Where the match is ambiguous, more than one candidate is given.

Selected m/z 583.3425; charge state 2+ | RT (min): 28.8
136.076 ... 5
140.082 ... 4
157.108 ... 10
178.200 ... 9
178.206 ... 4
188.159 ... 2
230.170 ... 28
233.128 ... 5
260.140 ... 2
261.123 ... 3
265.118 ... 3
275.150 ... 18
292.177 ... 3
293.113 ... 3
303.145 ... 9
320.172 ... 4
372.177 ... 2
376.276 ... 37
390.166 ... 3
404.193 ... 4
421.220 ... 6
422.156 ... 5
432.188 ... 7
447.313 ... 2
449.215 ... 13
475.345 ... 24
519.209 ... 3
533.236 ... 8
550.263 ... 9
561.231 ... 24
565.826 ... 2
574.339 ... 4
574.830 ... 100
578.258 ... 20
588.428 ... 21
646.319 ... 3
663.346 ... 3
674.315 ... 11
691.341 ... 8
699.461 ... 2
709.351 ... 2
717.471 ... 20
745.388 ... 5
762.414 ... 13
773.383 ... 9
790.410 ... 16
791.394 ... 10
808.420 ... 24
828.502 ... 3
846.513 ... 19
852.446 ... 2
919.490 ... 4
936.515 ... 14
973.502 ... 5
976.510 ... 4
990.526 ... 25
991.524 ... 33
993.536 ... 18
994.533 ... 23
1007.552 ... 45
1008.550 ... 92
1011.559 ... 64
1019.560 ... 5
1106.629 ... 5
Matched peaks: 376.28 y1, 475.35 y2, 588.43 y3, 717.47 y4, 846.51 y5, 320.17 b2, 449.22 b3, 578.26 b4, 691.34 b5, 790.41 b6, 699.46 y4-H2O, 828.50 y5-H2O, 303.15 b2-NH3, 432.19 b3-NH3, 561.23 b4-NH3, 674.32 b5-NH3, 773.38 b6-NH3, 292.18 a2, 421.22 a3, 550.26 a4, 663.35 a5, 762.41 a6, 574.34 prec-H2O(2+), 574.83 prec-NH3(2+), 265.12 int. YE-CO, 293.11 int. YE, 372.18 int. EEI, 422.16 int. YEE, 136.08 immonium Y, 230.17 tag ion
Assignment: RYEEIVK[TMT6plex] (prob. 99%)
Formula: C50[13C]4H89N12[15N]O15 | Explained intensity: 48% | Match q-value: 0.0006 | Protein: Elongation factor 1-alpha 1 (Eef1a1, P10126) | Position in protein: 166-172

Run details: The sample material stems from Mus musculus. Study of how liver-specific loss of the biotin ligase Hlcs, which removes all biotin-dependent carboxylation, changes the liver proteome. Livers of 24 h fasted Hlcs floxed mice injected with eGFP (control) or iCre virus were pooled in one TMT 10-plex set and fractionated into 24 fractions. Experimental condition: run type: fraction series; material: liver; genotype: Hlcs floxed; time: 24 h fasted; tmt mix: eGFP-injected control and iCre-injected Hlcs liver knockout; fraction: 7. Digestion enzyme: trypsin. Setup: Orbitrap Fusion Lumos, HCD.